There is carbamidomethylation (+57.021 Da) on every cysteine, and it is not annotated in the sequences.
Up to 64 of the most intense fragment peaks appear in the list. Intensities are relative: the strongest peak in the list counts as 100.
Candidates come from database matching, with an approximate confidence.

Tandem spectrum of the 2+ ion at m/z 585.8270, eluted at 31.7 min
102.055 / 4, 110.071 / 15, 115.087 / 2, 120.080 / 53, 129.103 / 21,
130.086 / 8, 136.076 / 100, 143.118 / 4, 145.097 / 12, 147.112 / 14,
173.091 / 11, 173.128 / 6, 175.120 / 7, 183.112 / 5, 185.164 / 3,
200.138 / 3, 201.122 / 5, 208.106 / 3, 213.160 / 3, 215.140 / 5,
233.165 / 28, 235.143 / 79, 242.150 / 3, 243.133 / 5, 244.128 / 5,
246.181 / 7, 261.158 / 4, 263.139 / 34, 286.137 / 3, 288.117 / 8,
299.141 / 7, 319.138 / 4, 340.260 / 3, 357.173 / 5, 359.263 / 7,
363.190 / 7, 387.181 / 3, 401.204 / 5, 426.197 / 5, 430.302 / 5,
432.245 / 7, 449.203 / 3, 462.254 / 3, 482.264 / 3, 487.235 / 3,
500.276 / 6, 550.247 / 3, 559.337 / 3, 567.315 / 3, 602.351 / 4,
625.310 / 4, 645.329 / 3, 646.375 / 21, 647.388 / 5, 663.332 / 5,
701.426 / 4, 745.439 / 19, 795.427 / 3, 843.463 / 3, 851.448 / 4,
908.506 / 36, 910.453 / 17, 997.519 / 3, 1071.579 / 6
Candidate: VYYVSEALVK, probability 0.99
Modified residues: none; Monoisotopic mass: 1169.6332 Da; Error: +5.3 ppm; Matched intensity: 57%
Fragment assignments:
102.055,immonium E
129.103,y1-18
130.086,y1-17
136.076,immonium Y
147.112,y1
185.164,internal LV-28
213.160,internal LV
235.143,a2
246.181,y2
263.139,b2
288.117,internal SEA
359.263,y3
401.204,internal SEAL
426.197,b3
430.302,y4
559.337,y5
646.375,y6
745.439,y7
908.506,y8
1071.579,y9

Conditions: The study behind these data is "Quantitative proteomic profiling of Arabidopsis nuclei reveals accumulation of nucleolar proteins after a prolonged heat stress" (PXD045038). Organism(s): Arabidopsis thaliana. Experimental condition: strain: Col-0; material: seedling nuclei; time: 15-day-old seedlings; medium: MS medium with 1% sucrose; extract: nuclear protein extract. Enzyme: trypsin. Measurements were performed with Q Exactive Plus as the instrument.